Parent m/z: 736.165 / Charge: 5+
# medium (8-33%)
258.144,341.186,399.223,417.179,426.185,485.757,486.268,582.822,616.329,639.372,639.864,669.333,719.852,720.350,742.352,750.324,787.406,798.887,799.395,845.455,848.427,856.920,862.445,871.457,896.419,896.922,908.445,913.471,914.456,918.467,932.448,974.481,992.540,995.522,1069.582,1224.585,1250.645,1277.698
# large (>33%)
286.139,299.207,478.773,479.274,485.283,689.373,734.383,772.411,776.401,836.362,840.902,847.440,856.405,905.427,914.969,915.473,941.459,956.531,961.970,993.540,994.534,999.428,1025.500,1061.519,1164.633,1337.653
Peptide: AAHSEGNTTAGLDMREGTIGDMAILGITESFQVKR
P(correct): 60%
Could also be: none found
What each peak is: b9-H2O++ at 426.19, y10++ at 582.82, y11++ at 639.37, b8-H2O at 750.32, y15-H2O++ at 845.46, y8 at 994.53, y10 at 1164.63, y11 at 1277.70

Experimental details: The sample comes from Homo sapiens. Recorded for this sample: strain: HEK293; material: cell lysate; extract: GFP-Trap affinity pull-down. Proteins were digested with trypsin. Instrument and fragmentation method: Q Exactive HF-X, HCD.